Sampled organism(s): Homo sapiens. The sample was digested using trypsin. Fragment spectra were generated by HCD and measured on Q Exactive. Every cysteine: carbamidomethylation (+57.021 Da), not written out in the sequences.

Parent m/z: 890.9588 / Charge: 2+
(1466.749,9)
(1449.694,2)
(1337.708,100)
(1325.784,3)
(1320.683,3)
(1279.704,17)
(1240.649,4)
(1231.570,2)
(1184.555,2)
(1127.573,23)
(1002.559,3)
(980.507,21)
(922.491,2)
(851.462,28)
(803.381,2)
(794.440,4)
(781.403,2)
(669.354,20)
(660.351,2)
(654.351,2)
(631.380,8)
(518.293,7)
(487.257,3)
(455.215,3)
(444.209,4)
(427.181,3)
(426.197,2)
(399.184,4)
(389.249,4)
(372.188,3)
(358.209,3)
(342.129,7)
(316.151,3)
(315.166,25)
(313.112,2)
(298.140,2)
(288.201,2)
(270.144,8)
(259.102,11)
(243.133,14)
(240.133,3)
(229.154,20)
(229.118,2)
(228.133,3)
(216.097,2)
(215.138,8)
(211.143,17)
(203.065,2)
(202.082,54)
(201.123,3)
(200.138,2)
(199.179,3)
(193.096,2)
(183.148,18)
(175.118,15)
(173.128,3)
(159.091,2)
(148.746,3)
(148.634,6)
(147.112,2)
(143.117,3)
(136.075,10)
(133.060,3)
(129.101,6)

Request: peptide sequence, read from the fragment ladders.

Since the precursor at m/z 890.9588 has charge 2+, its neutral mass is 1779.903 Da.

The y series is read from the C-terminus and starts from water plus a proton (19.018):
y1 175.118: +156.100 = R
y2 288.201: +113.083 = L/I
y3 389.249: +101.048 = T
y4 518.293: +129.044 = E
y5 631.380: +113.087 = L/I
y6 794.440: +163.060 = Y
y7 851.462: +57.022 = G
y8 980.507: +129.045 = E
y9 1127.573: +147.066 = F
y10 1240.649: +113.076 = L/I
y11 1337.708: +97.059 = P
y12 1466.749: +129.041 = E
Between the last y ion and the whole peptide (MH+): 314.16 = perhaps K + W (order unknown)

Series: b; read from: N-terminus; start: a proton (1.007):
b2 202.082: +201.075 = perhaps N + S (order unknown)
b3 315.166: +113.084 = L/I
b4 444.209: +129.043 = E
b6 654.351: +210.142 = perhaps L/I + P (order unknown)

Result: [201.075 Da]LEPLFEGYLETLR, incomplete where a mass is shown. L stands for leucine or isoleucine, which have the same mass.

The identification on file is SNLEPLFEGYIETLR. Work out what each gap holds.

SN accounts for the 201.075 gap (calc. 201.075).
Whole peptide: calculated 1779.904 Da, measured 1779.903.

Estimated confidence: confident
Interpreted peaks: immonium Y 136.075, y1 175.118, int(PL-CO) 183.148, int(NL-CO) 200.138, b2 202.082, int(PL) 211.143, int(TL) 215.138, int(NL) 228.133, int(LE) 243.133, y2 288.201, b3-NH3 298.140, b3 315.166, int(PLF) 358.209, y3 389.249, b4-H2O 426.197, b4-NH3 427.181, b4 444.209, int(EPLF) 487.257, y4 518.293, y5 631.380, b6 654.351, y11-H2O^2+ 660.351, y11^2+ 669.354, y6 794.440, y7 851.462, y8 980.507, y9 1127.573, y10 1240.649, y11-NH3 1320.683, y11 1337.708, y12 1466.749